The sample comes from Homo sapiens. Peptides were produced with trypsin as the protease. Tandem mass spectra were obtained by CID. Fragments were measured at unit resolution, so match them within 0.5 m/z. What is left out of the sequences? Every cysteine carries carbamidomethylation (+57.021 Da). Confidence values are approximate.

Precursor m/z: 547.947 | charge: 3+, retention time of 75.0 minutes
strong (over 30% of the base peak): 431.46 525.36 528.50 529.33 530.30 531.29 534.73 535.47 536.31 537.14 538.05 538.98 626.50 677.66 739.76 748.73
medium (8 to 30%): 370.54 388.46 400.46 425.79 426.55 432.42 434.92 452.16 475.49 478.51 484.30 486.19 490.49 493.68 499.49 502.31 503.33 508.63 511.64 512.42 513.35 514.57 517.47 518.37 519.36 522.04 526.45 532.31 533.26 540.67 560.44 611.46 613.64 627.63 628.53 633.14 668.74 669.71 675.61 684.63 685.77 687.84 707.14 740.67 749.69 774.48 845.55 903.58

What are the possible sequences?
CKQVEEELTHLQK (confidence 99%)

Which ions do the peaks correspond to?
  388.46 y3
  525.36 y4
  626.50 y5
  434.92 y7^2
  613.64 y10^2
  677.66 y11^2
  774.48 b6
  903.58 b7
  684.63 b11^2
  748.73 b12^2
  739.76 y6 or b12-18^2

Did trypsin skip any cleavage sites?
The enzyme failed to cut after K2, giving a count of 1.

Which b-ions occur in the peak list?
b6, b7, b11 and b12.